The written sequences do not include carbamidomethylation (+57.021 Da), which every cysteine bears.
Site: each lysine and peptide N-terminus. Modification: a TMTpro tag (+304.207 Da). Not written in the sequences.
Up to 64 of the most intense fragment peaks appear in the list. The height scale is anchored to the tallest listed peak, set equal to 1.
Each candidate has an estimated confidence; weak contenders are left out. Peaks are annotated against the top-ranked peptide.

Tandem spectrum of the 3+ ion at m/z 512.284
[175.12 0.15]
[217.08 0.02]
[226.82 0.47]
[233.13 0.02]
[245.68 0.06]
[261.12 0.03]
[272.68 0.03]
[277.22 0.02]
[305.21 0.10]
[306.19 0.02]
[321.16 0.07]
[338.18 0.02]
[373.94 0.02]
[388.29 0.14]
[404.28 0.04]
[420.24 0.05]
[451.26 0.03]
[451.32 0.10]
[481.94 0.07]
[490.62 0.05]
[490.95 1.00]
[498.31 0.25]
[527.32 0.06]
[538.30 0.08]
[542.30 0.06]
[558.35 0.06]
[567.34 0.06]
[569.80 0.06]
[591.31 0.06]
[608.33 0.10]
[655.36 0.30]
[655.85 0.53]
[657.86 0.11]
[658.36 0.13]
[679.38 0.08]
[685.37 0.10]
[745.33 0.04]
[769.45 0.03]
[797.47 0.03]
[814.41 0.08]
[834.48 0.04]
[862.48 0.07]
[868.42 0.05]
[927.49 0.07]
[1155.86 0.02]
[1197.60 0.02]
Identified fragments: {"175.12": "y1", "338.18": "y2", "451.26": "y3", "538.30": "y4", "685.37": "y5", "814.41": "y6", "927.49": "y7", "542.30": "y8 2+", "321.16": "y2-NH3", "490.95": "prec-CH4SO 3+", "305.21": "cleaved tag"}
ID: M[Oxidation]RLEFSIYR
How sure: probable
PTMs: oxidation on M1; Molecular formula: C63[13C]7H112N16[15N]2O18S; Monoisotopic mass: 1533.8298 Da; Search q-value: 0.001; Measured neutral mass: 1533.830 Da; Residues the ladder does not order: none

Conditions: The enzyme used for digestion was trypsin. Data acquired on Orbitrap Fusion Lumos.